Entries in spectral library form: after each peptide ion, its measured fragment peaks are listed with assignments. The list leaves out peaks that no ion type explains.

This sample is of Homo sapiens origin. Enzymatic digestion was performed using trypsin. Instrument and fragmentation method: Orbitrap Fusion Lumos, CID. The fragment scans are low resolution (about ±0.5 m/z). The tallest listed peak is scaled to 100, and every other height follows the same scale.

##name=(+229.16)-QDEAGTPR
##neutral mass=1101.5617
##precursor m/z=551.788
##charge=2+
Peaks
272.25/3 <y2>; 358.21/3 <b1>; 473.38/27 <b2>; 483.25/2 <y5-18>; 501.33/14 <y5>; 502.53/3 <y5 iso1>; 543.01/100 <p-18(2+)>; 574.35/2 <a3>
602.40/13 <b3>; 612.37/3 <y6-18>; 630.44/24 <y6>; 631.32/3 <y6 iso1>; 673.47/3 <b4>; 730.56/3 <b5>; 745.42/4 <y7>; 813.45/3 <b6-18>
831.49/11 <b6>; 928.64/4 <b7>
Posterior probability: 0.99